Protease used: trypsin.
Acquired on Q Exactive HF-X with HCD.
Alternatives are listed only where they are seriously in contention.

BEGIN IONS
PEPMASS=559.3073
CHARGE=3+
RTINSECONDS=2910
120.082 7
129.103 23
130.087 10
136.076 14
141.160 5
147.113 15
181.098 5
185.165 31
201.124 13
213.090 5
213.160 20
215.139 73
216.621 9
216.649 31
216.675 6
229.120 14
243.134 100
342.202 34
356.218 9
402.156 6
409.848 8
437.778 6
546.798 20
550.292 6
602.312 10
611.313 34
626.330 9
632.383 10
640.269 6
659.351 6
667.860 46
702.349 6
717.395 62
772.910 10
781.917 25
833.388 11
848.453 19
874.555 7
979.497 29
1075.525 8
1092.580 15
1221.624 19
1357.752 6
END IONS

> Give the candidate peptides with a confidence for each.
IEVIEIMTDRGSGKK - almost certain

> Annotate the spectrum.
129.10 y1-H2O; 130.09 y1-NH3; 147.11 y1; 185.17 int. VI-CO; 201.12 int. EV-CO; 213.16 int. VI; 215.14 a2; 229.12 int. EV; 243.13 b2; 342.20 b3; 356.22 int. IEI; 546.80 y10++; 602.31 y11-H2O++; 611.31 y11++; 632.38 y6; 659.35 y12-NH3++; 667.86 y12++; 717.40 y13++; 772.91 y14-H2O++; 781.92 y14++; 848.45 y8; 979.50 y9; 1092.58 y10; 1221.62 y11

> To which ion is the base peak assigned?
The peak at m/z 243.134 belongs to b2, i.e. the first 2 residues (IE), charge 1+.

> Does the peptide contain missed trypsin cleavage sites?
The sequence shows 2: after R10 and K14.